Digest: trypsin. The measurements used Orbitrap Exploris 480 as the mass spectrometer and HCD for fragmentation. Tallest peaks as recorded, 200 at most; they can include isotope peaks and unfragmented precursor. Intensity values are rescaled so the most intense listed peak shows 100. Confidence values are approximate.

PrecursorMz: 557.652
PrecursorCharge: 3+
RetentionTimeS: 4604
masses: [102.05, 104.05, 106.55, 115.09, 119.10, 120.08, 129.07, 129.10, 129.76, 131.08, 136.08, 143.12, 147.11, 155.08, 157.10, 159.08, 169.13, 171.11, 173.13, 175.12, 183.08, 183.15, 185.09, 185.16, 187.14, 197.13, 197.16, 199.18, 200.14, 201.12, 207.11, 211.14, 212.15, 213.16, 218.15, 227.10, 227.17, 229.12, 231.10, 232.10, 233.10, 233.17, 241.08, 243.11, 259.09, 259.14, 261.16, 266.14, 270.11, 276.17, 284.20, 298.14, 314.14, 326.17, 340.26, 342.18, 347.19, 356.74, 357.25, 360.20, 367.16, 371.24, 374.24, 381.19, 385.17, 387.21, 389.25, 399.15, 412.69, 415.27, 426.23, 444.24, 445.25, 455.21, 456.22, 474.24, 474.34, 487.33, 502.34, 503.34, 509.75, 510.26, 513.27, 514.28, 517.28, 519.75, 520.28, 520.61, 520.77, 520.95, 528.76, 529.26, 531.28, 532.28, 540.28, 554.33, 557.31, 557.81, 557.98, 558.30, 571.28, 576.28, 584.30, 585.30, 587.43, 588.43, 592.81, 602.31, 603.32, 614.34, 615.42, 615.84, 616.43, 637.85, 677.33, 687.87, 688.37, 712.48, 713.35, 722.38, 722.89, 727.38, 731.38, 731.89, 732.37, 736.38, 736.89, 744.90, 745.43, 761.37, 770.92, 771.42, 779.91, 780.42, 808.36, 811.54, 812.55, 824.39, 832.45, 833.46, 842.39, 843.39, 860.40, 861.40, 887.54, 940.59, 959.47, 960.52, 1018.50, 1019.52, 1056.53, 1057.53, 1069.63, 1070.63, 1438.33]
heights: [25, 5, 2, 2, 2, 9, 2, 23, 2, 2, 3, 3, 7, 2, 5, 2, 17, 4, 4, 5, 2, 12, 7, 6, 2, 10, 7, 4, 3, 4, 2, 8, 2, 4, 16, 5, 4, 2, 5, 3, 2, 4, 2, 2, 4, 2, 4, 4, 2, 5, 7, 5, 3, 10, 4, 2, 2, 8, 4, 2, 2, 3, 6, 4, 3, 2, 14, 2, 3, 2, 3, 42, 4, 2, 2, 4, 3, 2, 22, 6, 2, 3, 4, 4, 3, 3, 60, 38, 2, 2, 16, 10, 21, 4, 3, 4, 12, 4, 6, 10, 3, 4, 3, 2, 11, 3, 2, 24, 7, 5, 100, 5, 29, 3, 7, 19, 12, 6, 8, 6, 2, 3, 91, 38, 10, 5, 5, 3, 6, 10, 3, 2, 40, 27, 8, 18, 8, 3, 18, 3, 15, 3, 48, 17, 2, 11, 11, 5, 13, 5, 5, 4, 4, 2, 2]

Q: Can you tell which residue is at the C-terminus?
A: It is lysine (K).

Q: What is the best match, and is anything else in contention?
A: KFLLLPVEEASPEAK 0.99

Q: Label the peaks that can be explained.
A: 102.05 Imm-E, 120.08 Imm-F, 129.10 y1-H2O, 131.08 internal AS-CO, 147.11 y1, 157.10 internal SP-CO, 159.08 internal AS, 169.13 internal PV-CO, 183.15 internal LP-CO, 185.09 internal SP, 197.13 internal PV, 199.18 internal LL-CO, 200.14 y2-H2O, 201.12 y2-NH3, 211.14 internal LP, 218.15 y2, 227.10 internal PE, 227.17 internal LL, 229.12 internal VE, 231.10 internal EE-CO, 233.17 internal FL-CO, 241.08 internal EE-H2O, 259.09 internal EE, 261.16 internal FL, 266.14 y5²⁺, 276.17 b2, 298.14 internal PEA, 314.14 internal SPE, 326.17 internal PVE, 340.26 internal LLL, 347.19 y3, 356.74 b6²⁺, 357.25 b6²⁺+i, 371.24 b3-H2O, 374.24 internal FLL, 385.17 internal EASP, 389.25 b3, 426.23 y4-H2O, 444.24 y4, 445.25 y4+i, 455.21 internal PVEE, 502.34 b4, 503.34 b4+i, 513.27 y5-H2O, 528.76 y10²⁺, 529.26 y10²⁺+i, 531.28 y5, 532.28 y5+i, 584.30 y6-H2O, 585.30 y6-H2O+i, 587.43 a5, 588.43 a5+i, 602.31 y6, 603.32 y6+i, 615.42 b5, 616.43 b5+i, 712.48 b6, 713.35 y7-H2O, 811.54 b7, 812.55 b7+i, 842.39 y8-H2O, 843.39 y8-H2O+i, 860.40 y8, 861.40 y8+i, 940.59 b8, 959.47 y9, 1056.53 y10, 1057.53 y10+i, 1069.63 b9, 1070.63 b9+i
Looks chimeric with: IVAGNVVPLMTSEGQR (3+, m/z 557.64): 175.12 y1, 213.16 b2, 284.20 b3, 360.20 y3, 554.33 b6, 808.36 y7, 1018.50 y9